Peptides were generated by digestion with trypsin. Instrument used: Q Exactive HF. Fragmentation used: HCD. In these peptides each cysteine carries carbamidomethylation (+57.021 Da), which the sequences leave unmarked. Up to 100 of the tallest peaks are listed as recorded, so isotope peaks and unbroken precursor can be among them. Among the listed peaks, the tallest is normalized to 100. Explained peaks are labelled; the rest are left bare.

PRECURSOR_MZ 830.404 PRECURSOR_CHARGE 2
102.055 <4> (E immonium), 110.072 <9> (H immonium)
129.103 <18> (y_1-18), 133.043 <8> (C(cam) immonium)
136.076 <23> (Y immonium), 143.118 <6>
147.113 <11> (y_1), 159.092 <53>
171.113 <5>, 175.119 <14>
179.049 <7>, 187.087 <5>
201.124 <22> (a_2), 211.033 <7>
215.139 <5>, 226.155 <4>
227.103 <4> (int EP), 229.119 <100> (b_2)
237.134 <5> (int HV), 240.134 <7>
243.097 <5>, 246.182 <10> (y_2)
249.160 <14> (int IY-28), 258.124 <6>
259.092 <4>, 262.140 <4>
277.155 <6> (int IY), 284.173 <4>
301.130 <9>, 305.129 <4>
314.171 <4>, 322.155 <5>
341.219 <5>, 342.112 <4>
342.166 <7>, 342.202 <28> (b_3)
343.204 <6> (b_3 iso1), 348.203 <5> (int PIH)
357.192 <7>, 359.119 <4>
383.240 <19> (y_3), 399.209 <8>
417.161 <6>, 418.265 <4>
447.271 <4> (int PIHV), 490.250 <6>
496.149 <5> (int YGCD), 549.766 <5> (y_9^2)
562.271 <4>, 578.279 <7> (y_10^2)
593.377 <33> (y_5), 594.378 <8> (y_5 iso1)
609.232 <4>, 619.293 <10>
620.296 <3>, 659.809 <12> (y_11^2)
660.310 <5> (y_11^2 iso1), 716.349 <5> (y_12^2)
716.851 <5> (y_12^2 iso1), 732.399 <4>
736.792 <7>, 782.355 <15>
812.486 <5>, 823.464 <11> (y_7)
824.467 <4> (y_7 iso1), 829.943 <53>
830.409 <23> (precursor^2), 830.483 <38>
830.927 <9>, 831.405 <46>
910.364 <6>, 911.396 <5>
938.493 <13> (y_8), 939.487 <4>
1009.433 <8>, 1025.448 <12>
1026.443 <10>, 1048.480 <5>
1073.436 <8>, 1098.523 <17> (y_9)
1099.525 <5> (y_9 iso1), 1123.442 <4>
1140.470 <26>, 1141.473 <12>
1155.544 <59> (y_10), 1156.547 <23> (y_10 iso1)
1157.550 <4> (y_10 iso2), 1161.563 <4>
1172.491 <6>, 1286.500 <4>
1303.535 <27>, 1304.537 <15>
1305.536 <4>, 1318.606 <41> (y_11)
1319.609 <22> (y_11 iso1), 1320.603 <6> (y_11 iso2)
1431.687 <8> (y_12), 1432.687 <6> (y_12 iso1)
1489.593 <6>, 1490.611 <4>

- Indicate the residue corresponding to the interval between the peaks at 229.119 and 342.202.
  The two peaks differ by 113.083; this matches leucine or isoleucine (L/I), residue mass 113.084.

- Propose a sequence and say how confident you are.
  {"VEIYGCDTEPIHVK": 0.90}

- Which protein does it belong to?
  Uncharacterized protein LOC116295095 (LOC116295095, A0A6P8I1A2, Actinia tenebrosa), residues 821 to 834.